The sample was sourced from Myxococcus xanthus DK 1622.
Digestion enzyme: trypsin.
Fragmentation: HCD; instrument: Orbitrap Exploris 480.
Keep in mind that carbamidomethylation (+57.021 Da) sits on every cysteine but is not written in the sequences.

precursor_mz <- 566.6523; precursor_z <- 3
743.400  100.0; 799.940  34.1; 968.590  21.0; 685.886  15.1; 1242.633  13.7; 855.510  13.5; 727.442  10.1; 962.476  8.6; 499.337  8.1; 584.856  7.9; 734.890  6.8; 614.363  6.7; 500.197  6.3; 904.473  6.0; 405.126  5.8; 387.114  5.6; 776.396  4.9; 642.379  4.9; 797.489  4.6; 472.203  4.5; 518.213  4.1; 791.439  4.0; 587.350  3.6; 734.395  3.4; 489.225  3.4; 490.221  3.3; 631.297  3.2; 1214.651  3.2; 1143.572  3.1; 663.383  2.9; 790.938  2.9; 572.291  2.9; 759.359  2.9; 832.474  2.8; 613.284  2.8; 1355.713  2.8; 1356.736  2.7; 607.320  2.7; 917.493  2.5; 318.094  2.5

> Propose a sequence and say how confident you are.
VLN[Deamidated]SDSILQIDRVPK - very strong

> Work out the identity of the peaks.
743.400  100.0 y13 2+; 799.940  34.1 y14 2+; 968.590  21.0 y8; 685.886  15.1 y12 2+; 1242.633  13.7 ?; 855.510  13.5 y7; 727.442  10.1 y6; 962.476  8.6 ?; 499.337  8.1 y4; 584.856  7.9 y10 2+; 734.890  6.8 y13-NH3 2+; 614.363  6.7 y5; 500.197  6.3 ?; 904.473  6.0 ?; 405.126  5.8 int. N[Deamidated]SDS; 387.114  5.6 ?; 776.396  4.9 ?; 642.379  4.9 ?; 797.489  4.6 ?; 472.203  4.5 ?; 518.213  4.1 ?; 791.439  4.0 y14-H2O 2+ isotope; 587.350  3.6 ?; 734.395  3.4 y13-H2O 2+; 489.225  3.4 ?; 490.221  3.3 ?; 631.297  3.2 ?; 1214.651  3.2 ?; 1143.572  3.1 ?; 663.383  2.9 ?; 790.938  2.9 y14-H2O 2+; 572.291  2.9 ?; 759.359  2.9 ?; 832.474  2.8 ?; 613.284  2.8 ?; 1355.713  2.8 b12; 1356.736  2.7 ?; 607.320  2.7 ?; 917.493  2.5 ?; 318.094  2.5 int. N[Deamidated]SD

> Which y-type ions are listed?
y4, y5, y6, y7, y8, y10, y12, y13 and y14.

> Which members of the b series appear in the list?
b12.

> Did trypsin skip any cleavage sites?
1, located after R12.